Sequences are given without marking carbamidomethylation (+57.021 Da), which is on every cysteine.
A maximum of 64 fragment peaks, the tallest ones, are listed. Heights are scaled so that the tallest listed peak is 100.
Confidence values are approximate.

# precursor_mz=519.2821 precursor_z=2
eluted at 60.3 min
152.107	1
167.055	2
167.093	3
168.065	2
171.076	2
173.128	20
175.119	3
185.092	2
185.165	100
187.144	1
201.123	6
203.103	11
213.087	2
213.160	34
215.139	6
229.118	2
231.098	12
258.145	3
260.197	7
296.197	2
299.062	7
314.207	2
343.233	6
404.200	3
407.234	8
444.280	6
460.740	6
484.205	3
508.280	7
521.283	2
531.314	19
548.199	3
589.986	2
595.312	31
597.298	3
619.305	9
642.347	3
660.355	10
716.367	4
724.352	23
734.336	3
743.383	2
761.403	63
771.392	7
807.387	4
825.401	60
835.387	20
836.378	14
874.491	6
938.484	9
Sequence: VLTESTM[+15.9949]LK (0.99)
Mods: oxidation on M7
Molecular formula: C44H80N10O16S
Calculated monoisotopic mass: 1036.5474 Da
Measured neutral mass: 1036.550 Da
Stretches of unproven order: L8-K9
Fragment annotation: 185.165 a2, 187.144 internal-LT-CO, 203.103 internal-TE-CO, 213.087 internal-TE-H2O, 213.160 b2, 215.139 internal-LT, 231.098 internal-TE, 260.197 y2, 296.197 b3-H2O, 314.207 b3, 343.233 y3-CH4SO, 404.200 y7-H2O 2+, 407.234 y3, 444.280 y4-CH4SO, 460.740 y8-H2O 2+, 508.280 y4, 531.314 y5-CH4SO, 595.312 y5, 660.355 y6-CH4SO, 724.352 y6, 761.403 y7-CH4SO, 807.387 y7-H2O, 825.401 y7, 874.491 y8-CH4SO, 938.484 y8

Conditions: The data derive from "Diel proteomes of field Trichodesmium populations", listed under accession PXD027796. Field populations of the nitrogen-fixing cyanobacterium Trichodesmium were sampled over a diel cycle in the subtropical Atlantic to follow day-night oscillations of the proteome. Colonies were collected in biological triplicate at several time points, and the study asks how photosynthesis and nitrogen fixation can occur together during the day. The sample: organism: Trichodesmium; material: colonies of mixed morphology; setting: open ocean surface, subtropical Atlantic; extract: SDS protein extract, tryptic digest. For digestion, trypsin was used. MS/MS acquired on Q Exactive HF.